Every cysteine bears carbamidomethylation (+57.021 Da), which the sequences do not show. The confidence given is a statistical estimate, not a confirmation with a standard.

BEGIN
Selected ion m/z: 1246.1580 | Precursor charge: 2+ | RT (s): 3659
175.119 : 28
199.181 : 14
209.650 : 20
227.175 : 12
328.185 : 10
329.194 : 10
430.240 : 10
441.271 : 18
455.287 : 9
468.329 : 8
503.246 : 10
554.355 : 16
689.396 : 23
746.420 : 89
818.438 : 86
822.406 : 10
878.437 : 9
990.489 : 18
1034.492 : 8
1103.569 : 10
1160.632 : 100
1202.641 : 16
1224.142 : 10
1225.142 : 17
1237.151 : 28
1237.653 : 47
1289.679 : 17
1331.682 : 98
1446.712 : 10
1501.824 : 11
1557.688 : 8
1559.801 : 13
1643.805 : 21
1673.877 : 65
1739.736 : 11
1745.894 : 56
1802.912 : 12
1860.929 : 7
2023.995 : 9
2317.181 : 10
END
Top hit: VVIRYDSVLDEVLGDESGVTGIR (confident)
Calculated monoisotopic mass: 2490.2966 Da
Cleavages seen: 12 of 22
Order not shown by the fragments: V1-R4, S7-V8, G14-D15, S17-I22
Fragment annotation: 175.119 [y1]; 328.185 [VLD internal]; 468.329 [b4]; 689.396 [y7]; 746.420 [b6]; 818.438 [y8]; 990.489 [y10]; 1103.569 [y11]; 1160.632 [b10]; 1202.641 [y12]; 1237.151 [precursor-H2O++]; 1237.653 [precursor-NH3++]; 1289.679 [b11]; 1331.682 [y13]; 1446.712 [y14]; 1501.824 [b13]; 1559.801 [y15]; 1673.877 [b15]; 1745.894 [y17]; 1802.912 [b16]; 1860.929 [y18]; 2023.995 [y19]; 2317.181 [b22]

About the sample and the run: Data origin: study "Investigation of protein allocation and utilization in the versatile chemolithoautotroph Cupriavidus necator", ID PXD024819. The sample was obtained from Cupriavidus necator H16. Sample details: strain: H16 (DSM 428); genome: GCA_000009285.2; material: whole cells; setting: chemostat steady state; medium: minimal medium, ammonium limitation (fructose carbon source); dilution rate: 0.25 per hour. Digestion was done with trypsin. Acquisition: HCD on Q Exactive HF.